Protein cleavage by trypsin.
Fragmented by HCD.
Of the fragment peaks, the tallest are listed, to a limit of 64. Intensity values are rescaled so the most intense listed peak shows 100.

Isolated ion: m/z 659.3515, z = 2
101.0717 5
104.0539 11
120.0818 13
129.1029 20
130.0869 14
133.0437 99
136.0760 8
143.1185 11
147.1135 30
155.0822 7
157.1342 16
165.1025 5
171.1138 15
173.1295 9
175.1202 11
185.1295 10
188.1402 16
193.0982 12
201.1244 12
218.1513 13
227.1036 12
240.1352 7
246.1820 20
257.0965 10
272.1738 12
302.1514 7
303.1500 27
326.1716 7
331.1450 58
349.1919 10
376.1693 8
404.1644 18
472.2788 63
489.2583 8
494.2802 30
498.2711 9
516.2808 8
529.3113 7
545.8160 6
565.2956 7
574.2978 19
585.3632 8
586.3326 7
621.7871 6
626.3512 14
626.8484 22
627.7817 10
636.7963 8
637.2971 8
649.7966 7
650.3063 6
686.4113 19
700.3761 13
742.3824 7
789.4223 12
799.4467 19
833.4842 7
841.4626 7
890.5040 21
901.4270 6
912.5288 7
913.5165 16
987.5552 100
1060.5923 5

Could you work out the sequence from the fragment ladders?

In neutral form, the 2+ precursor at m/z 659.3515 has a mass of 1316.688 Da.

Take water plus a proton (19.018) as the start and read the y series from the C-terminus:
y1 147.1135: +128.0957 = K
y2 246.1820: +99.0685 = V
y4 472.2788: +226.0968 = tentatively E + P, order unknown
y5 585.3632: +113.0844 = L/I
y6 686.4113: +101.0481 = T
y7 833.4842: +147.0729 = F
y8 890.5040: +57.0198 = G
y9 987.5552: +97.0512 = P
End of the y ladder to MH+: 330.14 = a stretch that the mass alone does not identify

b series, read from the N-terminus, beginning at a proton (1.007):
b2 171.1138: +170.1065 = tentatively A + V, or G + L/I, order unknown
b3 331.1450: +160.0312 = C(+57.02)

Sequence with mass gaps: [170.1065]C[Carbamidomethyl]PGFTL[226.0968]VK. Leu and Ile weigh the same, so both are written L.

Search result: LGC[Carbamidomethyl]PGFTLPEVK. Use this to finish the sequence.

170.1065 Da is LG, whose residues add up to 170.106.
226.0968 Da is PE, whose residues add up to 226.095.
Calculated mass 1316.680 Da; observed 1316.688 Da.

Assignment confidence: very strong, 99%
Matched peaks: 987.5552 = y9 | 133.0437 = imm. C(cam) | 472.2788 = y4 | 331.1450 = b3 | 147.1135 = y1 | 494.2802 = y9 2+ | 303.1500 = a3 | 890.5040 = y8 | 129.1029 = y1-H2O | 246.1820 = y2 | 686.4113 = y6 | 574.2978 = y10 2+ | 171.1138 = b2 | 130.0869 = y1-NH3 | 120.0818 = imm. F | 227.1036 = PE internal | 143.1185 = a2 | 585.3632 = y5 | 516.2808 = PGFTL internal | 565.2956 = y10-H2O 2+ | 155.0822 = PG internal | 326.1716 = PEV internal | 302.1514 = PGF internal | 833.4842 = y7